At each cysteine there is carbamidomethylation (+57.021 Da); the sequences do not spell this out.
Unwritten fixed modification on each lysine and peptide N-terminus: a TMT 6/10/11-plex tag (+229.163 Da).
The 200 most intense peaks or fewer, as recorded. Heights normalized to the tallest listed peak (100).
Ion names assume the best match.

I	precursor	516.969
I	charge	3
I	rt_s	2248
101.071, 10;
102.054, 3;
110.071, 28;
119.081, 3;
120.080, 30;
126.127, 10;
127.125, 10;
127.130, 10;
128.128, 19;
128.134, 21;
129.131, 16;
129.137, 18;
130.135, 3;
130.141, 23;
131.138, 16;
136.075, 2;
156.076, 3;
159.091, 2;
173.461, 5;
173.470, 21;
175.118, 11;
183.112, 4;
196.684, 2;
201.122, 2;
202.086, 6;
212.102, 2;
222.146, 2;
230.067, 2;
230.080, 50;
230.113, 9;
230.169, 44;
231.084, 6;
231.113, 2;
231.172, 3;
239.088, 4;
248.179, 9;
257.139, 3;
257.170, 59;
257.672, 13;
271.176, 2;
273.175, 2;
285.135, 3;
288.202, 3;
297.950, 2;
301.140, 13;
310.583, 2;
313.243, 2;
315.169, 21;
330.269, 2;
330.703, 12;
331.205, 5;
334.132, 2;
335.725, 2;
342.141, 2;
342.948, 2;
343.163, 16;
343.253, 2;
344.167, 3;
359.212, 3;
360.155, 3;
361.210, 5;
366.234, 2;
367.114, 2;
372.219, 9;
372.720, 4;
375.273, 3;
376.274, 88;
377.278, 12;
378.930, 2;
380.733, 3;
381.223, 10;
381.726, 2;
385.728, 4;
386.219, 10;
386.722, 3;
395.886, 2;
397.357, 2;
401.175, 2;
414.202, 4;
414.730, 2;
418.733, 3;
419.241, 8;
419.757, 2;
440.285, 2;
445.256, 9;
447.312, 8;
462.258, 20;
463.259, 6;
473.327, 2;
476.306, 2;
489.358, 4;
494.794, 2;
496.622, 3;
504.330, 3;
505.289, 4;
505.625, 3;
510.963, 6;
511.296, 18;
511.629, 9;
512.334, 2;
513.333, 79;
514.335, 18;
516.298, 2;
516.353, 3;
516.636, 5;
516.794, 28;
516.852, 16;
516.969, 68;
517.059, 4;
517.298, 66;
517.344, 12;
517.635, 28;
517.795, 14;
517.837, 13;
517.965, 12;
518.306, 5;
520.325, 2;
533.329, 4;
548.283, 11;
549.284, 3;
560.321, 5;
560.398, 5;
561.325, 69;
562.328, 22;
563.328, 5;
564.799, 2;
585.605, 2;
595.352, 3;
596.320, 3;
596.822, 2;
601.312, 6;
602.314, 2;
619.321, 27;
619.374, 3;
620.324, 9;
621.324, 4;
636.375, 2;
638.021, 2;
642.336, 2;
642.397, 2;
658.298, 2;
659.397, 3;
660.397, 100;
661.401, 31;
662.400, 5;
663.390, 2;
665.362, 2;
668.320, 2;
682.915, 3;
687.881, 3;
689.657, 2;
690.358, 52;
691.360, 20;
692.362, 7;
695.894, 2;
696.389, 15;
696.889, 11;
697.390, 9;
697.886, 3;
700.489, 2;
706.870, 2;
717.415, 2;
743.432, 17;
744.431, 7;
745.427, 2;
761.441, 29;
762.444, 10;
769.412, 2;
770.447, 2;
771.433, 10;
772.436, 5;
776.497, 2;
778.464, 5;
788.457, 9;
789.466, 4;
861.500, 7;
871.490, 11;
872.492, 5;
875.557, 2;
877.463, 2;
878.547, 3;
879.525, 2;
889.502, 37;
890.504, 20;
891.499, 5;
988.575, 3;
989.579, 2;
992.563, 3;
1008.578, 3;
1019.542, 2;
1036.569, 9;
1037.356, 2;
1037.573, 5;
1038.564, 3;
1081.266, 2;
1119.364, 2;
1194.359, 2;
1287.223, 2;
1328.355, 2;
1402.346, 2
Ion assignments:
ion	m/z
y1	376.27
y2	513.33
y2^2	257.17
y3^2	330.70
y4	788.46
y5^2	445.26
y6	988.58
y6^2	494.79
b1	361.21
b2	462.26
b3	561.33
b4	660.40
b5	761.44
b6	889.50
b7	1036.57
y4-H2O	770.45
y4-NH3	771.43
y4-NH3^2	386.22
b5-H2O	743.43
b6-H2O	871.49
b7-NH3	1019.54
a3	533.33
a6	861.50
a7	1008.58
precursor-H2O^3	510.96
precursor-NH3^3	511.30
precursor^3	516.97
internal TV-H2O	183.11
internal TV	201.12
internal TQ-H2O	212.10
internal TQ	230.11
internal FH-CO	257.14
internal FH	285.14
immonium Q	101.07
immonium H	110.07
immonium F	120.08
intact tag	230.17
tag reporter	126.13
tag reporter	127.13
tag reporter	127.13
tag reporter	128.13
tag reporter	128.13
tag reporter	129.13
tag reporter	129.14
tag reporter	130.14
tag reporter	130.14
tag reporter	131.14
intact tag isotope	231.17
y2^2 isotope	257.67
y3^2 isotope	331.21
y1 isotope	377.28
y4-NH3^2 isotope	386.72
b2 isotope	463.26
precursor-NH3^3 isotope	511.63
y2 isotope	514.34
b3 isotope	562.33
b3 2nd isotope	563.33
b4 isotope	661.40
b4 2nd isotope	662.40
b5-H2O isotope	744.43
b5-H2O 2nd isotope	745.43
b5 isotope	762.44
y4-NH3 isotope	772.44
y4 isotope	789.47
b6-H2O isotope	872.49
b6 isotope	890.50
b6 2nd isotope	891.50
y6 isotope	989.58
b7 isotope	1037.57
Best candidate: MTVVTQFHK
Posterior probability: 0.99
Modifications: only the fixed ones
Share of listed intensity explained: 59%
Protein: Glucanase (CTHT_0031000, G0S477)
Protein positions: 305-313
Organism: Chaetomium thermophilum
Precursor neutral mass: 1547.885 Da
Order not fixed by the main ion series: none

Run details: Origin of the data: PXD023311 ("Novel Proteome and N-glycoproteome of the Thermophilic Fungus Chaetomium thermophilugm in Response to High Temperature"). Species: Thermochaetoides thermophila. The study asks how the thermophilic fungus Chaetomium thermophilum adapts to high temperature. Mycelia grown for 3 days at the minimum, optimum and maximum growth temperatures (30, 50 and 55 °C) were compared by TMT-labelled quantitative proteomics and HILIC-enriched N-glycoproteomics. Experimental condition: strain: CGMCC 3.17990; material: mycelium; medium: CCM medium; time: 3 days growth; temperature: 30, 50 and 55 °C mixed in one TMT set; fraction: 10. Digestion protease: trypsin. Setup: Q Exactive Plus, HCD.